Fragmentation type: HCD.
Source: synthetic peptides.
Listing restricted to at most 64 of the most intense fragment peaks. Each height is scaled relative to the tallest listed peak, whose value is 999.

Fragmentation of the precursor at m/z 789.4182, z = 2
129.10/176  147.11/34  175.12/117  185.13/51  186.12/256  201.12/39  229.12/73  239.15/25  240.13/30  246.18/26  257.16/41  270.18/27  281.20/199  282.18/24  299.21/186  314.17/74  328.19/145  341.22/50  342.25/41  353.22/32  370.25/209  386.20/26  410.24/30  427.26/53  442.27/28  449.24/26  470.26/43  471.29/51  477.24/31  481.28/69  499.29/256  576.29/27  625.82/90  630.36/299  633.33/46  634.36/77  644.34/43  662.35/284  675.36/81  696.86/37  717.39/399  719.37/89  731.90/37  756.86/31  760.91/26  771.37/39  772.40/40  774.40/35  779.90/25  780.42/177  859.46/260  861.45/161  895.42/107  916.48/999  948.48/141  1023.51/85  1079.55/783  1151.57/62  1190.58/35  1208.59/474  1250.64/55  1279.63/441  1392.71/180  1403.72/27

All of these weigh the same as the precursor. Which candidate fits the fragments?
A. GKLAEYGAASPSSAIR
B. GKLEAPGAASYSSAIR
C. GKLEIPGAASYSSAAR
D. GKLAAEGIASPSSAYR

Answer: A

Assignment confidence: 0.99
Peaks accounted for: {"175.12": "y1+", "630.36": "y6+", "717.39": "y7+", "859.46": "y9+", "916.48": "y10+", "1079.55": "y11+", "1208.59": "y12+", "1279.63": "y13+", "1392.71": "y14+", "696.86": "y14++", "760.91": "y15++", "186.12": "b2+", "299.21": "b3+", "370.25": "b4+", "499.29": "b5+", "662.35": "b6+", "719.37": "b7+", "861.45": "b9+", "948.48": "b10+", "1403.72": "b15+", "386.20": "y8-NH3++", "1190.58": "y12-H2O+", "281.20": "b3-H2O+", "282.18": "b3-NH3+", "353.22": "b4-NH3+", "481.28": "b5-H2O+", "644.34": "b6-H2O+", "772.40": "b8-H2O+", "342.25": "a4+", "471.29": "a5+", "634.36": "a6+", "780.42": "precursor-H2O++", "185.13": "int. LA", "314.17": "int. LAE", "442.27": "int. KLAE", "477.24": "int. LAEY"}